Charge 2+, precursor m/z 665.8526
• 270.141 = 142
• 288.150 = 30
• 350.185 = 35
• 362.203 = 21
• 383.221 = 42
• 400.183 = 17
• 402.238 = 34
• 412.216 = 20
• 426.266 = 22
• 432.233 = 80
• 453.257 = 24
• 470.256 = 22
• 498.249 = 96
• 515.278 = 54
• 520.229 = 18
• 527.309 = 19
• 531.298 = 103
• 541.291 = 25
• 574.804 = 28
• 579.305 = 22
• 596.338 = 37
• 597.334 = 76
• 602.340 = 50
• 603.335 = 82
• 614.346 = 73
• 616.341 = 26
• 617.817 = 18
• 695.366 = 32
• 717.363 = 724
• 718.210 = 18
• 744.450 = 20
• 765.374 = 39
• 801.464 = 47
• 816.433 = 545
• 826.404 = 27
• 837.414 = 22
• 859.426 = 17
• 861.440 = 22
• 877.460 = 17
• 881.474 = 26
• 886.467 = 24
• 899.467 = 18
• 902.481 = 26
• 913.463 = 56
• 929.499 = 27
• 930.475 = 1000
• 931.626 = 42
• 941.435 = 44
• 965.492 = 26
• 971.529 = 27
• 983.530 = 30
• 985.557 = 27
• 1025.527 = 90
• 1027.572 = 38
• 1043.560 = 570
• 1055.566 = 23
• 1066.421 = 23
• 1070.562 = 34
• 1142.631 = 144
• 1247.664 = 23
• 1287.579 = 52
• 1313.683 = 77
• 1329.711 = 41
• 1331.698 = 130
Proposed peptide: STVLNVDAVAWR (prob. 99%)
Mods: none
Theoretical neutral mass: 1329.7041 Da
Mass error: -10.1 ppm
Bonds covered: 8 of 11
Protein: Protein transport protein SEC13 (PDIGIT_LOCUS573, A0A9W4U384)
Residues: 288-299
Precursor neutral mass: 1329.691 Da
Residues whose order the peaks leave open: S1-T2, A10-R12
Interpreted peaks: 432.23 = y3, 531.30 = y4, 602.34 = y5, 717.36 = y6, 816.43 = y7, 930.48 = y8, 1043.56 = y9, 1142.63 = y10, 288.15 = b3, 515.28 = b5, 614.35 = b6, 899.47 = b9, 350.19 = y6-H2O^2+, 913.46 = y8-NH3, 270.14 = b3-H2O, 383.22 = b4-H2O, 498.25 = b5-NH3, 596.34 = b6-H2O, 881.47 = b9-H2O, 400.18 = int(NVDA), 426.27 = int(VLNV)

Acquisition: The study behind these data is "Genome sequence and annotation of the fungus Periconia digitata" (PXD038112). Sample species: Periconia digitata. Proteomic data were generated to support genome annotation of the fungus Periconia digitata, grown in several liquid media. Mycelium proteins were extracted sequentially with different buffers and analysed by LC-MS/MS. Sample details: strain: Y3 (CNCM I-4278); material: mycelium. Proteins were digested with trypsin. Instrument: timsTOF Pro.